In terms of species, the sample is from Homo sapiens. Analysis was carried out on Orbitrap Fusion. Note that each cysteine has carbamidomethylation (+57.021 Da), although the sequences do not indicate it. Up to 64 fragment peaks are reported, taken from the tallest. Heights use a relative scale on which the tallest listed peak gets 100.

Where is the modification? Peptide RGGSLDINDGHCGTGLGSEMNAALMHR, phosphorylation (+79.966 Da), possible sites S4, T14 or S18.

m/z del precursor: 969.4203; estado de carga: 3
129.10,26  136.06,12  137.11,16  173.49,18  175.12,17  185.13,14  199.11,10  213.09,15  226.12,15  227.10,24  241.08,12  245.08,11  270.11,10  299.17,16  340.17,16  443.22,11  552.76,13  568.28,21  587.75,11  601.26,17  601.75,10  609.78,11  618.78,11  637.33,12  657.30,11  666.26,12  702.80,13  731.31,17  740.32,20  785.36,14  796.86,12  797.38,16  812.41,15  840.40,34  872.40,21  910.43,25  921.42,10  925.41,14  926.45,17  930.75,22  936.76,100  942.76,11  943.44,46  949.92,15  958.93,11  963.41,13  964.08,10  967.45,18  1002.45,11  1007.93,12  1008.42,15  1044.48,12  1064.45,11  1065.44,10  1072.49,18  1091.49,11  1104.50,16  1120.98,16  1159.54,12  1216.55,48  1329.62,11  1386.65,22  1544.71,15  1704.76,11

S4, not T14, is consistent with y18++ at 949.92, y21++ at 1120.98 and y15+ at 1544.71. S4, not S18, is consistent with y21++ at 1120.98, y11+ at 1216.55 and y13+ at 1386.65. The modification is assigned to S4: RGGS(+79.97)LDINDGHCGTGLGSEMNAALMHR.

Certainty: 99%
Annotation:
precursor-H3PO4+++ 936.76
y11+ 1216.55
y8+ 943.44
b9-H3PO4+ 910.43
y13+ 1386.65
b6-H3PO4+ 568.28
b15-H3PO4++ 740.32
b10-H3PO4+ 967.45
y9+ 1072.49
y1+ 175.12
y8-NH3+ 926.45
b11-H3PO4+ 1104.50
b4-H3PO4+ 340.17
y21++ 1120.98
y7+ 812.41
y18++ 949.92
y15+ 1544.71
b9+ 1008.42
internal AL 185.13
b11-H3PO4++ 552.76
precursor-H2O+++ 963.41
y10+ 1159.54
b16-H3PO4++ 796.86
b6+ 666.26
y20++ 1064.45
y12+ 1329.62
b22-H3PO4++ 1091.49
y3+ 443.22
y16+ 1704.76
b11++ 601.75
b10+ 1065.44
y17++ 921.42